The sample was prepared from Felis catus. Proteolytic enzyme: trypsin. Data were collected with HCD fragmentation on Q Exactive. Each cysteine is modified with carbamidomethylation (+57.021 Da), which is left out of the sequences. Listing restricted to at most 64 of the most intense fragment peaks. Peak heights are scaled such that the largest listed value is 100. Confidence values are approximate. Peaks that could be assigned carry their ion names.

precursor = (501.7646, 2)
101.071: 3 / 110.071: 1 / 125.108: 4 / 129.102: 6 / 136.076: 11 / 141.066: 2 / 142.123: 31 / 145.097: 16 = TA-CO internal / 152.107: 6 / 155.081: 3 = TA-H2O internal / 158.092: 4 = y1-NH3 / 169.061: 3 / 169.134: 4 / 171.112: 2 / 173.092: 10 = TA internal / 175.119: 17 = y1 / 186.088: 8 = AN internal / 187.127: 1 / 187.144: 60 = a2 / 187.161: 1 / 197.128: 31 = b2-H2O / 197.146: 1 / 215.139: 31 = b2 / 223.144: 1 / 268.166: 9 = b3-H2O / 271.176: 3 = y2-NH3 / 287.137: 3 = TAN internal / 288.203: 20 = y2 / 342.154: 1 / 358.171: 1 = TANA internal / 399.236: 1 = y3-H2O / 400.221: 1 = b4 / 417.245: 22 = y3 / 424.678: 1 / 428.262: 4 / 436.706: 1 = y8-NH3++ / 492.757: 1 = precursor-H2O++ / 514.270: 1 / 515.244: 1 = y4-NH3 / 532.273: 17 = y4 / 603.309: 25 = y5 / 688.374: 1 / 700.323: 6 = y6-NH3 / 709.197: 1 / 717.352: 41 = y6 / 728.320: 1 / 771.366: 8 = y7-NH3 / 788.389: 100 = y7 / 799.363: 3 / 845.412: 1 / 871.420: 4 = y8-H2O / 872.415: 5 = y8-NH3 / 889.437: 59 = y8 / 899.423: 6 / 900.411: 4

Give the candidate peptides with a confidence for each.
ITANADELR (confident, 99%)

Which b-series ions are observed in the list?
b2 and b4.

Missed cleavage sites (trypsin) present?
Missed sites: 0.